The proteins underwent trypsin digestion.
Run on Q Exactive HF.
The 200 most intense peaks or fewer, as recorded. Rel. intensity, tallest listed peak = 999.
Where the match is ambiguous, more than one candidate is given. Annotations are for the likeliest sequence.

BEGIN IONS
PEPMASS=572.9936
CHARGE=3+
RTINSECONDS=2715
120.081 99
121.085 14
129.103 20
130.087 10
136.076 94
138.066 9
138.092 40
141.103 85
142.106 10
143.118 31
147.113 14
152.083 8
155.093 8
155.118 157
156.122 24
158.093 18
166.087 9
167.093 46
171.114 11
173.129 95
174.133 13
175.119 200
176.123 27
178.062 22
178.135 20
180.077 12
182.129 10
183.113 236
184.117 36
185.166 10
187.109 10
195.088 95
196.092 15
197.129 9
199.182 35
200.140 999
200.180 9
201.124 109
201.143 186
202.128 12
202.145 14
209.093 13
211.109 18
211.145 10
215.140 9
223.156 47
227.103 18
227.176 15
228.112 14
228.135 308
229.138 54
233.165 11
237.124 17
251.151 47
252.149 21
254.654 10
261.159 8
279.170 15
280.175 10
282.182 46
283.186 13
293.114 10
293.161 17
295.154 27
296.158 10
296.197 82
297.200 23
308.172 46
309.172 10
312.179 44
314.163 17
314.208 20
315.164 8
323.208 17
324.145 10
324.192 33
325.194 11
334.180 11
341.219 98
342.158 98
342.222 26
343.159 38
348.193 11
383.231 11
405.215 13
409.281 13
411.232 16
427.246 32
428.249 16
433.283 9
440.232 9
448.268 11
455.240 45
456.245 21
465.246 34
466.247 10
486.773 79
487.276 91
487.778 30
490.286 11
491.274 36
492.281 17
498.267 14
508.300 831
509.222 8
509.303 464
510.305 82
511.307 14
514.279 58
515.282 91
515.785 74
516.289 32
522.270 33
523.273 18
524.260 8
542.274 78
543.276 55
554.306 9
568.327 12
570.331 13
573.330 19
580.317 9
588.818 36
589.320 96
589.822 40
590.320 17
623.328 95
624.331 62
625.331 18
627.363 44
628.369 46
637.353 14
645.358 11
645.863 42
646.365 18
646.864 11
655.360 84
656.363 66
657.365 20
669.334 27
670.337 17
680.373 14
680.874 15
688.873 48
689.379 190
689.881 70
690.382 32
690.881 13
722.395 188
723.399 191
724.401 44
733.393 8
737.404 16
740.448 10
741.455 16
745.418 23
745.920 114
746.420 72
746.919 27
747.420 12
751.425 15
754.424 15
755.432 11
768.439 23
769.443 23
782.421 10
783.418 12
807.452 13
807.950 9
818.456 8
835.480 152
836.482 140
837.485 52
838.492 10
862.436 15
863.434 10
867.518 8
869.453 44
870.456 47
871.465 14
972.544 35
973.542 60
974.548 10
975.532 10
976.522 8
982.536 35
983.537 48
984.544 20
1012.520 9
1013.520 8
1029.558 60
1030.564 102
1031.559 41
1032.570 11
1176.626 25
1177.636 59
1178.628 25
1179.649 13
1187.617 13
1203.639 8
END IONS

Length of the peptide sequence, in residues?
15 residues long.

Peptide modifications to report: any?
The answer is no.

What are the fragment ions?
y1 +R (175.119), y2 +H (312.179), y4 +PV (508.300), y4++ (254.654), y5 +D (623.328), y6 +V (722.395), y7 +I (835.480), y8 +H (972.544), y8++ (486.773), y9 +G (1029.558), y9++ (515.282), y10 +F (1176.626), y10++ (588.818), y11++ +L (645.358), y12++ +S (688.873), b2 +NL (228.135), b3 +I (341.219), y1-NH3 (158.093), y2-NH3 (295.154), y4-H2O (490.286), y4-NH3 (491.274), y7-NH3 (818.456), b2-NH3 (211.109), b3-H2O (323.208), b3-NH3 (324.192), a2 (200.140), GH-CO internal (167.093), IS-CO internal (173.129), IS-H2O internal (183.113), GH internal (195.088), PV internal (197.129), LI-CO internal (199.182), IS internal (201.124), HI-CO internal (223.156), LI internal (227.176), LF-CO internal (233.165), HI internal (251.151), LF internal (261.159), LIS-H2O internal (296.197), GHI internal (308.172), LIS internal (314.208), FGH internal (342.158), SLF internal (348.193), SLFG internal (405.215), LFGH internal (455.240), HIVD internal (465.246), imm(F) (120.081), imm(F) 13C (121.085), IS-CO internal 13C (174.133), y1 13C (176.123), IS-H2O internal 13C (184.117), GH internal 13C (196.092), a2 13C (201.143), IS internal 13C (202.128), a2 13C2 (202.145), b2 13C (229.138), y2-NH3 13C (296.158), LIS-H2O internal 13C (297.200), GHI internal 13C (309.172), b3-NH3 13C (325.194), b3 13C (342.222), FGH internal 13C (343.159), LFGH internal 13C (456.245), HIVD internal 13C (466.247), y8++ 13C (487.276), y8++ 13C2 (487.778), y4-NH3 13C (492.281), y4 13C (509.303), y4 13C2 (510.305), y4 13C3 (511.307), y9++ 13C (515.785), y9++ 13C2 (516.289), y5 13C (624.331), y5 13C2 (625.331), y7 13C (836.482), y7 13C2 (837.485), y7 13C3 (838.492)

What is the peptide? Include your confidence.
NLISLFGHIVDPVHR - 0.99

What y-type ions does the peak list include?
y1, y2, y4, y5, y6, y7, y8, y9, y10, y11 and y12.

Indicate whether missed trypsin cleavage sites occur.
None were missed.